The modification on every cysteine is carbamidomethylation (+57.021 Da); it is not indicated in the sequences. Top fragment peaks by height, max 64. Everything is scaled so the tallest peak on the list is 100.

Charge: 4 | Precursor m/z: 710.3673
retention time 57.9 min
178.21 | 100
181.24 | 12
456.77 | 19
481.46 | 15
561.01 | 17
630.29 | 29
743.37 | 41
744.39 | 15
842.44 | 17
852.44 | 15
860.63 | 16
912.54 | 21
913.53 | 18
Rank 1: KRPASLSTAPSEK[+114.0429]GATWNVLDDQPR
Match confidence: low, 60%
Neutral mass: 2837.440 Da
Identified fragments: 456.77 (b9 2+) | 630.29 (y5) | 743.37 (y6) | 842.44 (y7)

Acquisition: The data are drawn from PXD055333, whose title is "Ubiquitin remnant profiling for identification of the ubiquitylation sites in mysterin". Taxon: Homo sapiens. Sample conditions: strain: HEK293T; material: cells; genotype: mysterin RING finger and RZ finger mutant (H4014N/H4509A) overexpression; extract: K-ε-GG ubiquitin remnant peptide enrichment. Proteins were subjected to digestion with trypsin. Mass spectrometer: Orbitrap Fusion Lumos. Fragmentation method: HCD.